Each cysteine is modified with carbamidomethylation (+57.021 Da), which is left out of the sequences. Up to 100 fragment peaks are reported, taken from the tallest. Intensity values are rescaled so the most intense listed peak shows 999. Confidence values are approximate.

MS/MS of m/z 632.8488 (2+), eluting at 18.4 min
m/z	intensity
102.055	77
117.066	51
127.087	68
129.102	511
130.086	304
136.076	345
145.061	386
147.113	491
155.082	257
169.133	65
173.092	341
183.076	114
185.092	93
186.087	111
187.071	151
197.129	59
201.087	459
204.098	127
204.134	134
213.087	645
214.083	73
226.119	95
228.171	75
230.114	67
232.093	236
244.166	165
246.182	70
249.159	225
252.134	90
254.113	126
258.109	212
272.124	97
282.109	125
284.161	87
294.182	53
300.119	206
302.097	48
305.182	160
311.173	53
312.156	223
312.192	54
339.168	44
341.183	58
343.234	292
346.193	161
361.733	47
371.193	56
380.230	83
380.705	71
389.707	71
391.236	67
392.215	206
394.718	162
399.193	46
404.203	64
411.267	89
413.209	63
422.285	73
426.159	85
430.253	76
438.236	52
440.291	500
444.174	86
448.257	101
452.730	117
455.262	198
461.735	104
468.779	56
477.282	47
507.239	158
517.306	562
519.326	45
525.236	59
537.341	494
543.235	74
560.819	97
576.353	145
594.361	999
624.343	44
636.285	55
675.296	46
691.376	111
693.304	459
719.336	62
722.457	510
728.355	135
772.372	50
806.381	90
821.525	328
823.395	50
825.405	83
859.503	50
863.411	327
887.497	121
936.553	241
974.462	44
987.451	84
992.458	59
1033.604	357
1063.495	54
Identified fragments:
y1 +K	147.113
y2 +V	246.182
y3 +P	343.234
y4 +P	440.291
y5 +P	537.341
y6 +G	594.361
y7 +K	722.457
y7++	361.733
y8 +V	821.525
y8++	411.267
y9 +D	936.553
y9++	468.779
y10 +P	1033.604
y10++	517.306
y11++ +S	560.819
b2 +SG	145.061
b3 +S	232.093
b5 +PD	444.174
b8 +VKG	728.355
b9 +P	825.405
b9++	413.209
b10++ +P	461.735
y1-H2O	129.102
y1-NH3	130.086
y2-H2O	228.171
b3-H2O	214.083
b5-H2O	426.159
b6-H2O	525.236
b9-H2O++	404.203
b10-H2O++	452.730
a2	117.066
a3	204.098
internal-GP-CO	127.087
internal-GP	155.082
internal-PV-CO	169.133
internal-SP	185.092
internal-PV	197.129
internal-PD	213.087
internal-GPP	252.134
internal-SPD-H2O	282.109
internal-PPV	294.182
internal-SPD	300.119
internal-PDV	312.156
internal-KGPP	380.230
internal-PPPV	391.236
Suggested sequence: SGSPDVKGPPPVK
Certainty: very strong, 99%
Could also be: none
Chemical formula: C56H93N15O18
Mass error: +0.6 ppm
Share of listed intensity explained: 59%
Bonds covered: 11 of 12
Stretches of unproven order: S1-G2

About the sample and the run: Sample conditions: run type: standard. Fragmentation by HCD. These are synthetic peptides, not a digest.